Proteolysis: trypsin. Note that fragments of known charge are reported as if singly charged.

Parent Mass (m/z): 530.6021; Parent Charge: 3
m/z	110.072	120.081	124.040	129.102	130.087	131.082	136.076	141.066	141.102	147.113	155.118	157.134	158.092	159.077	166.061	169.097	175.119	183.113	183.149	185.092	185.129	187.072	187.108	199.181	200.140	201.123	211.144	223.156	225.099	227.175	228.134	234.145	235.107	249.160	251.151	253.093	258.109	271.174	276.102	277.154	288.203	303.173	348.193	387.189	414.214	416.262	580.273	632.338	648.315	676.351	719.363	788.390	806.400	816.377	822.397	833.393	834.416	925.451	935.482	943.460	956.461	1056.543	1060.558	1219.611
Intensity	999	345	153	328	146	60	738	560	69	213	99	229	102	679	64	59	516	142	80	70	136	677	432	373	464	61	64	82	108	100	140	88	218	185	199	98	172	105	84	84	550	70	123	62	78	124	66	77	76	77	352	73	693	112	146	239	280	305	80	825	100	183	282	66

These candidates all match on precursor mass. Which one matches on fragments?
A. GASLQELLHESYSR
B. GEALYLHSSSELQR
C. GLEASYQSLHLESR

Option B, GEALYLHSSSELQR. Series b and y, matched ions: 1 for A, 11 for B and 2 for C.

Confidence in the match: confident, 99%
Explained peaks: imm. H (110.072); imm. Y (136.076); internal AL-CO (157.134); y1-NH3+ (158.092); a2+ (159.077); y1+ (175.119); internal AL (185.129); b2+ (187.072); internal LH-CO (223.156); internal HS (225.099); internal LY-CO (249.160); internal LH (251.151); b3+ (258.109); internal LY (277.154); y2+ (303.173); internal ALY (348.193); internal YLH (414.214); y3+ (416.262); y5+ (632.338); y6+ (719.363); y7-H2O+ (788.390); y7+ (806.400); y8-H2O+ (925.451); y8+ (943.460); y9+ (1056.543); y10+ (1219.611)